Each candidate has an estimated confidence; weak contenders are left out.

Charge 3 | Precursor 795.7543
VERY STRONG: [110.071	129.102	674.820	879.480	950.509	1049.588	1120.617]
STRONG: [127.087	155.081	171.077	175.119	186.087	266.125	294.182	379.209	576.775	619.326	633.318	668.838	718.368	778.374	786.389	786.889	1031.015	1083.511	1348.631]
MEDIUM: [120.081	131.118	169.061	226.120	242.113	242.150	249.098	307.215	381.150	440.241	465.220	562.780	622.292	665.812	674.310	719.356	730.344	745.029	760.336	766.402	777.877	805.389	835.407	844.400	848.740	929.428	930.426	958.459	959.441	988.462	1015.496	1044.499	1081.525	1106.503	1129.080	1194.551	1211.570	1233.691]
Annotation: 175.12 = y1; 879.48 = y8; 440.24 = y8++; 950.51 = y9; 1049.59 = y10; 1120.62 = y11; 1233.69 = y12; 1031.02 = y19++; 1129.08 = y21++; 1015.50 = b9; 576.78 = b10++; 633.32 = b11++; 668.84 = b12++; 718.37 = b13++; 307.22 = b3-H2O; 242.15 = int(AVA); 110.07 = immonium H
Possible sequences:
1. KPVTEAQSC[Propionamide]HLAVAPNHAVVSR 0.35

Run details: Protease: trypsin. Recorded on Orbitrap Exploris 480.